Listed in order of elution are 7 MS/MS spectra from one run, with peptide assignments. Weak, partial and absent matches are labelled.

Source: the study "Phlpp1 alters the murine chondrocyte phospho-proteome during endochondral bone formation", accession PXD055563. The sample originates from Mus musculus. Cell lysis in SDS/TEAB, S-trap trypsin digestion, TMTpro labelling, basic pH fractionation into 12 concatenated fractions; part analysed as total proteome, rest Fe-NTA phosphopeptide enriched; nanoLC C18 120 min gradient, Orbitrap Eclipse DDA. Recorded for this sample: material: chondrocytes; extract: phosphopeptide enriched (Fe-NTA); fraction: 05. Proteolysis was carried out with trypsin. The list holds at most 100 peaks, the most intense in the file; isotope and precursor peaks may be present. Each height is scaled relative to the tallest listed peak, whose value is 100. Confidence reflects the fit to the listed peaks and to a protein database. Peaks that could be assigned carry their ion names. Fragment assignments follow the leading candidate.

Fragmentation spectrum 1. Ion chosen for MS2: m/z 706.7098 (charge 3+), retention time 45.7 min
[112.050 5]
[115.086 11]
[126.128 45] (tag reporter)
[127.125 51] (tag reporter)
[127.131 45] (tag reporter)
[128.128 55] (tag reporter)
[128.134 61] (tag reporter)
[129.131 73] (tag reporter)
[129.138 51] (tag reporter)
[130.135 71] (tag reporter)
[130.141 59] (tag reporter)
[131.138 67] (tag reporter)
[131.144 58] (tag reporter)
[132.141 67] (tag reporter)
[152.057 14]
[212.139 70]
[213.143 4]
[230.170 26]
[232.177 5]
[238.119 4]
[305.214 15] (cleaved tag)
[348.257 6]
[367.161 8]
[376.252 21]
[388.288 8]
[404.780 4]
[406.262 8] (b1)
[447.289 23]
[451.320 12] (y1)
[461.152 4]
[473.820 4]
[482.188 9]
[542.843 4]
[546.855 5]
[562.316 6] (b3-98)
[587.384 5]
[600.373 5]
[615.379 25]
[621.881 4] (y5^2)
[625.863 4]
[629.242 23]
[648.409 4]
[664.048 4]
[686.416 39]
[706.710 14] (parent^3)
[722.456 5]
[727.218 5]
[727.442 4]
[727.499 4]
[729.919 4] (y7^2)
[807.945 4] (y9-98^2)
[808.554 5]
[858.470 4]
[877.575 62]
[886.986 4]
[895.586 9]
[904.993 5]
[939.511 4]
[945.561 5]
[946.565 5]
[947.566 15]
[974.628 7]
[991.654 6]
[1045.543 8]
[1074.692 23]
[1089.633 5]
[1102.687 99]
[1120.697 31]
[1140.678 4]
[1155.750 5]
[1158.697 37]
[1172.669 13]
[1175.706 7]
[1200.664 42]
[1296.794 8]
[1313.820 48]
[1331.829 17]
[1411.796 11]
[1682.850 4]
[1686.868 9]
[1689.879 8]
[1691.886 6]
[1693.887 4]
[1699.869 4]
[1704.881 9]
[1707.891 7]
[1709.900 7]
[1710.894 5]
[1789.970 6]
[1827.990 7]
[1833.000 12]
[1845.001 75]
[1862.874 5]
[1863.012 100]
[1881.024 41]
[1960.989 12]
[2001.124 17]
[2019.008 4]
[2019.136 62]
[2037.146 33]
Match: (+304.21)-TS(+79.97)SSETEEK(+304.21)K(+304.21)
Match confidence: weak
Not ruled out: (+304.21)-TSS(+79.97)SETEEK(+304.21)K(+304.21) (very weak)

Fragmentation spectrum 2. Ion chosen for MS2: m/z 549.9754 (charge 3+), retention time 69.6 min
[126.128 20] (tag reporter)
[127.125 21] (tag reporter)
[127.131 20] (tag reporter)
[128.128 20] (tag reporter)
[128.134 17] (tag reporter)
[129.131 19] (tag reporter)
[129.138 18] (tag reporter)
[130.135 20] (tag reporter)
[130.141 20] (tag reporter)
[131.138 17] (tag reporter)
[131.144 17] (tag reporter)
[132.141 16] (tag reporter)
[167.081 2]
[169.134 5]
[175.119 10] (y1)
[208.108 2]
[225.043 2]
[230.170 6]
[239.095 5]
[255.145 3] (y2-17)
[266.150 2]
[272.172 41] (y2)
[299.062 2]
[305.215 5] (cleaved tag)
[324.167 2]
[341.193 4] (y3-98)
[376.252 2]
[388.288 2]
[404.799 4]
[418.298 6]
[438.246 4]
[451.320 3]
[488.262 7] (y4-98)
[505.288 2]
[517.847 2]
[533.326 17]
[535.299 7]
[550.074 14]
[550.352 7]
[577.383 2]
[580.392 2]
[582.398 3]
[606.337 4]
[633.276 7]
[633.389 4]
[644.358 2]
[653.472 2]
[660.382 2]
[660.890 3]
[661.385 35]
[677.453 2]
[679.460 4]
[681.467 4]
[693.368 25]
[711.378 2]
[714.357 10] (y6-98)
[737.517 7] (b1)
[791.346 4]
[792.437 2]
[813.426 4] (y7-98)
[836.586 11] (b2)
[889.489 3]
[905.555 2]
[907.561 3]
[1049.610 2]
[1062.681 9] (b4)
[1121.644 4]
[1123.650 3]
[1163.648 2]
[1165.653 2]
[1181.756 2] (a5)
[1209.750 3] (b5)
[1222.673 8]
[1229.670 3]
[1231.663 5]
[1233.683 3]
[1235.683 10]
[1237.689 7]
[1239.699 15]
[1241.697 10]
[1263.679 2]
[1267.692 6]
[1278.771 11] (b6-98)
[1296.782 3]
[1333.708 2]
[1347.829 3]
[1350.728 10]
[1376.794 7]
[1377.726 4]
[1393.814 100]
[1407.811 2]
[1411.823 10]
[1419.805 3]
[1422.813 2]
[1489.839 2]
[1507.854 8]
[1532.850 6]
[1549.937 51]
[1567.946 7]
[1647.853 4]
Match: (+304.21)-K(+304.21)VPEFS(+79.97)PR
Match confidence: very strong
Not ruled out: none
Mods: a TMTpro tag on the N-terminus, a TMTpro tag on K1 and phosphorylation on S6
Elemental formula: C60[13C]14H121N14[15N]4O21P
Precursor mass error: +0.1 ppm

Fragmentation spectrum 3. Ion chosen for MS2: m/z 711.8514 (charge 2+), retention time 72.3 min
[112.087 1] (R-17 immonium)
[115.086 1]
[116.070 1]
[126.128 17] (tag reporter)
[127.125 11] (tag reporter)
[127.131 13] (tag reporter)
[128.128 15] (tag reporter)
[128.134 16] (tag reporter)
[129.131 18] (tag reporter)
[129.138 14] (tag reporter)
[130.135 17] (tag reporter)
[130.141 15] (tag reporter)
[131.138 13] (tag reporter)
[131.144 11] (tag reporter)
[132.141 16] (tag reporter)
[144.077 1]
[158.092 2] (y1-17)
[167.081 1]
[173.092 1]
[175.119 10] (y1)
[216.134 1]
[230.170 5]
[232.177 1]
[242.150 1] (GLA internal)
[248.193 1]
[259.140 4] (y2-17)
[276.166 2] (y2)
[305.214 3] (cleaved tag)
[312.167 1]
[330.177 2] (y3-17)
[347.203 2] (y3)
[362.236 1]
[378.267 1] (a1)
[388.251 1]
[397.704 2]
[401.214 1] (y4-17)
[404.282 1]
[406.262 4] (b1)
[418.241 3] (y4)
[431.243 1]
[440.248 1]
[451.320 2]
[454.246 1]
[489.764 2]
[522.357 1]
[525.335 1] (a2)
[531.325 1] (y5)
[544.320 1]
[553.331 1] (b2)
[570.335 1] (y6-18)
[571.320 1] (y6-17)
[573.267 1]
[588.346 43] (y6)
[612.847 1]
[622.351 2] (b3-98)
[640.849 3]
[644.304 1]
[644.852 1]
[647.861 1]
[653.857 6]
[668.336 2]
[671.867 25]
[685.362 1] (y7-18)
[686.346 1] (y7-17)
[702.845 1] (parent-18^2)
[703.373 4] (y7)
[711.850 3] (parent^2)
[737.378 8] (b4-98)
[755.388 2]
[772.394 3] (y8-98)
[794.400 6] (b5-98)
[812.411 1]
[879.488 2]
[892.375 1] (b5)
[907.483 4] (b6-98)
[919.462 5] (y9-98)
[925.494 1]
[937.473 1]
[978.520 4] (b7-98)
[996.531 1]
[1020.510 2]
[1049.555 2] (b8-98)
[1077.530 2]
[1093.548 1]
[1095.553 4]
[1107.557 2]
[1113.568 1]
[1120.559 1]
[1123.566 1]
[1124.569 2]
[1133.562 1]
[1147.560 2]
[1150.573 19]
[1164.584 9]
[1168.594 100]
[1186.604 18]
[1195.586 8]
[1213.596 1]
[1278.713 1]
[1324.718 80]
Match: (+304.21)-TFS(+79.97)DGLAATR
Match confidence: very strong
Not ruled out: none
Mods: a TMTpro tag on the N-terminus and phosphorylation on S3
Elemental formula: C52[13C]7H97N14[15N]2O22P
Precursor mass error: +0.4 ppm

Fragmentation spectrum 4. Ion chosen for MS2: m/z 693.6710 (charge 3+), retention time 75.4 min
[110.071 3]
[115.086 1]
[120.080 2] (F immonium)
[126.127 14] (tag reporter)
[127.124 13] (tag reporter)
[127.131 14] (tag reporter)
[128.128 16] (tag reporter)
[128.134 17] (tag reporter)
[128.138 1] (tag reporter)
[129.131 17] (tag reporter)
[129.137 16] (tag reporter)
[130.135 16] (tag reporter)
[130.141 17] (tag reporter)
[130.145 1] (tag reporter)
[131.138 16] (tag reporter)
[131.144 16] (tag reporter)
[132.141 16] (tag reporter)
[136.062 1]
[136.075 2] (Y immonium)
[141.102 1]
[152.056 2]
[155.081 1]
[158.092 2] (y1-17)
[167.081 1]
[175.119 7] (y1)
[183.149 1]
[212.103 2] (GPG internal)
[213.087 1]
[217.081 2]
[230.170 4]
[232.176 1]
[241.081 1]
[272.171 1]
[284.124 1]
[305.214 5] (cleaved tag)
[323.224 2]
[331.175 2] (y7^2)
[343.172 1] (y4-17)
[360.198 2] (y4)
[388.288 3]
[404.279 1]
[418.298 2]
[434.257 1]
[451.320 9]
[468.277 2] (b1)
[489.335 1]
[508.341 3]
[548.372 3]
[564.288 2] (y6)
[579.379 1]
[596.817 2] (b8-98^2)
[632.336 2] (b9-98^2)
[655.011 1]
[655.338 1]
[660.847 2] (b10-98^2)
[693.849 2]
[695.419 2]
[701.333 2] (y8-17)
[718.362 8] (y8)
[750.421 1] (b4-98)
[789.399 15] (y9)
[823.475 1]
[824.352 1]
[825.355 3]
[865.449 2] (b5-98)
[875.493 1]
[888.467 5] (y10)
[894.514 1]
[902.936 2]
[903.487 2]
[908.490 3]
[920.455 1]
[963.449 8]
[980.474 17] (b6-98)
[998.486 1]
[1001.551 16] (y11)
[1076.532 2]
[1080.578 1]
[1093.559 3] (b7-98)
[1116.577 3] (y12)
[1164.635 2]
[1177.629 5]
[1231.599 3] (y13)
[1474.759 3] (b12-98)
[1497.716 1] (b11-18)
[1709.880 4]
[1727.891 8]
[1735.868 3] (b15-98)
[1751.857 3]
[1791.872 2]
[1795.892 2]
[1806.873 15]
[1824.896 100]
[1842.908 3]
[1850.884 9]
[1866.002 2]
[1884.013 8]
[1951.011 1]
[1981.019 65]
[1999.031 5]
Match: (+304.21)-YGS(+79.97)RDDLVAGPGFGGAR
Match confidence: very strong
Not ruled out: none
Mods: a TMTpro tag on the N-terminus and phosphorylation on S3
Elemental formula: C81[13C]7H137N24[15N]2O30P
Precursor mass error: +0.2 ppm

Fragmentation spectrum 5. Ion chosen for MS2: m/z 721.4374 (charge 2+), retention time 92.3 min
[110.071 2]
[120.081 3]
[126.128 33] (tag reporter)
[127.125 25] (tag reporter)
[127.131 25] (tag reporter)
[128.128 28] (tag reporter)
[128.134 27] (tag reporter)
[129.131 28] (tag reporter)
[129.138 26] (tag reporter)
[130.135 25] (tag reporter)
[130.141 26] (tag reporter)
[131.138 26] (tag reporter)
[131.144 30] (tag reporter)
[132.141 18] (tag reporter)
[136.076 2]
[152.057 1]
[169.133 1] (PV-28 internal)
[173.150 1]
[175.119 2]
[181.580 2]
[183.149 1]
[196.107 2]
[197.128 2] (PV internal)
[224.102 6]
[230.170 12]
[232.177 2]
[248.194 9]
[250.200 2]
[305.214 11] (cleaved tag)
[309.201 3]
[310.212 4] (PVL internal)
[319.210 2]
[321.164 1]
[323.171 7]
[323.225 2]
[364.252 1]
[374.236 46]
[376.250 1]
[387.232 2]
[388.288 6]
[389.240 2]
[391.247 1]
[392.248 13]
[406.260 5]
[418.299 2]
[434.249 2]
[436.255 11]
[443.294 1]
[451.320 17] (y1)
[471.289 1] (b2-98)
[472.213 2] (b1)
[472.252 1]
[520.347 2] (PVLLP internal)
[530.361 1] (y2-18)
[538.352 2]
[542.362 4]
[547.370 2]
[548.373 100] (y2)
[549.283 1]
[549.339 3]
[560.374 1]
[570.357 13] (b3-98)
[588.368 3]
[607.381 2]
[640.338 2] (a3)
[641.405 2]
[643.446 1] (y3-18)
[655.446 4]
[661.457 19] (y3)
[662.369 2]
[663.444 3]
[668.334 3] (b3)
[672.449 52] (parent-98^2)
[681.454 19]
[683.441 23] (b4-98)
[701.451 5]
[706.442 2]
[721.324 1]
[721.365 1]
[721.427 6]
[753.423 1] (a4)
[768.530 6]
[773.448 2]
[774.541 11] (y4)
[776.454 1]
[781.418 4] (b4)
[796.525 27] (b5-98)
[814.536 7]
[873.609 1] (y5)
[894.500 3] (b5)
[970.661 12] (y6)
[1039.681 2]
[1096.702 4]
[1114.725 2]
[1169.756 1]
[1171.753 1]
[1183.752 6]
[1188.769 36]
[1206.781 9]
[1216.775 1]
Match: (+304.21)-S(+79.97)PVLLPK(+304.21)
Match confidence: very strong
Not ruled out: none
Mods: a TMTpro tag on the N-terminus, phosphorylation on S1 and a TMTpro tag on K7
Elemental formula: C52[13C]14H115N10[15N]4O18P
Precursor mass error: -0.0 ppm

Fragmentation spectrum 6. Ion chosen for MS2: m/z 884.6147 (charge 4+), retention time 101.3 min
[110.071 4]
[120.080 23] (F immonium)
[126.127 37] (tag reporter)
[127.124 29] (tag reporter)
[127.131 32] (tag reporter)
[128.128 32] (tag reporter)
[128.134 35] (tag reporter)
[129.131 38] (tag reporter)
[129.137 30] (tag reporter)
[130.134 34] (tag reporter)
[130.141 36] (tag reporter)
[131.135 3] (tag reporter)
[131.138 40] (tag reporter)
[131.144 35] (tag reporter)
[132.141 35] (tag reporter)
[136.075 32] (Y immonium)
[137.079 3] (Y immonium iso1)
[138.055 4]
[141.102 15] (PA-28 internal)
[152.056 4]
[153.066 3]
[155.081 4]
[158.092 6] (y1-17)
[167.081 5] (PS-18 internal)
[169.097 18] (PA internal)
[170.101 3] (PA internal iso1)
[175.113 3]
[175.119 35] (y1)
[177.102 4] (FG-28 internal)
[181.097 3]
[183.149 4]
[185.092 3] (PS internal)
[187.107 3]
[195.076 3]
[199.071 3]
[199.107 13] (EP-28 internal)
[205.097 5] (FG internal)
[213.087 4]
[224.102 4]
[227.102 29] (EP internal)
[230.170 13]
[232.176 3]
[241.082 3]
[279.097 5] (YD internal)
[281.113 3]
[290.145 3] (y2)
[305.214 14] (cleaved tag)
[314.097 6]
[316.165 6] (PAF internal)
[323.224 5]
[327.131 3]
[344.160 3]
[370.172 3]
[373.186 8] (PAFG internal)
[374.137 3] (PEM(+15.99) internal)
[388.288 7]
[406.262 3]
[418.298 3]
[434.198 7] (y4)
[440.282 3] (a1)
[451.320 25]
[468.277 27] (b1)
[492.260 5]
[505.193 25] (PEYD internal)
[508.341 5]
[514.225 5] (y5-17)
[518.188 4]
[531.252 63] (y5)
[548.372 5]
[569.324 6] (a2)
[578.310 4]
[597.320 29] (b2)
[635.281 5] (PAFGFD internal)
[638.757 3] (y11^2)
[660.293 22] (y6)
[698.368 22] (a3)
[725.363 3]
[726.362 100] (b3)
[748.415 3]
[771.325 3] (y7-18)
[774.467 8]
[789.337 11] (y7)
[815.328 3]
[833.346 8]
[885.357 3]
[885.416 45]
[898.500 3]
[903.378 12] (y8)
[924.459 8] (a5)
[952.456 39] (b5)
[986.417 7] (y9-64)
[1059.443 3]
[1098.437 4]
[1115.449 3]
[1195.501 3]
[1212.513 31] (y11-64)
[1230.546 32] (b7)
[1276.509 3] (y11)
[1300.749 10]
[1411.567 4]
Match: (+304.21)-YEEPEYDVPAFGFDS(+79.97)EPEM(+15.99)NEEPSGDR
Match confidence: very strong
Not ruled out: none
Mods: a TMTpro tag on the N-terminus, phosphorylation on S15 and oxidation on M19
Elemental formula: C144[13C]7H213N32[15N]2O60PS
Precursor mass error: +0.1 ppm

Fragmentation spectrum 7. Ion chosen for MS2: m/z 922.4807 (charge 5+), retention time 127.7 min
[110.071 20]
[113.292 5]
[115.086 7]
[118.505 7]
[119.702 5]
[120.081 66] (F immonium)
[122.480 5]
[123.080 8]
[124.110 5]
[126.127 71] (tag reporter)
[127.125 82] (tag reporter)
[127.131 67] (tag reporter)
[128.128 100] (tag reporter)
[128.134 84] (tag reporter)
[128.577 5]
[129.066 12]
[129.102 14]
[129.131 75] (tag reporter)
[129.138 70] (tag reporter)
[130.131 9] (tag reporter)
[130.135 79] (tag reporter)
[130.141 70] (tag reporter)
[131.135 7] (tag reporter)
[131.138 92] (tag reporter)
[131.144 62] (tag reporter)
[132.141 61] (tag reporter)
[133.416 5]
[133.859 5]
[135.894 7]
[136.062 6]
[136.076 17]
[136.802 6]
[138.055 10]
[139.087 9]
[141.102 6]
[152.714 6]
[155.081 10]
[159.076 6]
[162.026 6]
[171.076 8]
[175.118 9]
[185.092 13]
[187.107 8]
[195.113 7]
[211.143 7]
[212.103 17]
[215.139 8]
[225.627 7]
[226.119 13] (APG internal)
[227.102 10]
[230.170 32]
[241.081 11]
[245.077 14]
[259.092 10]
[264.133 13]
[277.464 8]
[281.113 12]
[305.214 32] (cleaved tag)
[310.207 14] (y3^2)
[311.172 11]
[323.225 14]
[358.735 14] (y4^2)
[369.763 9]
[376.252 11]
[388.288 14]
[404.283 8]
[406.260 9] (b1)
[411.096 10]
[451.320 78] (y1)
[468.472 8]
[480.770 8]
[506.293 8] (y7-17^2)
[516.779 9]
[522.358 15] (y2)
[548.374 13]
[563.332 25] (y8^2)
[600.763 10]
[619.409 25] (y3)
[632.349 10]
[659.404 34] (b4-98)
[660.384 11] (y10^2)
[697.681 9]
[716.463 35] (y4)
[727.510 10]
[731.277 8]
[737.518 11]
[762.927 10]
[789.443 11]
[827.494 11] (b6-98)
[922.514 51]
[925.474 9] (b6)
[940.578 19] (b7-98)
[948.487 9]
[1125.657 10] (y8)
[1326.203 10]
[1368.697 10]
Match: (+304.21)-TAS(+79.97)LPAIPNPFPELTGAAPGS(+79.97)PPSVAPSSLPPPPSQPPAK(+304.21)
Match confidence: weak
Not ruled out: (+304.21)-TAS(+79.97)LPAIPNPFPELTGAAPGSPPS(+79.97)VAPSSLPPPPSQPPAK(+304.21) (very weak); (+304.21)-TAS(+79.97)LPAIPNPFPELTGAAPGSPPSVAPS(+79.97)SLPPPPSQPPAK(+304.21) (very weak); (+304.21)-TAS(+79.97)LPAIPNPFPELTGAAPGSPPSVAPSS(+79.97)LPPPPSQPPAK(+304.21) (very weak)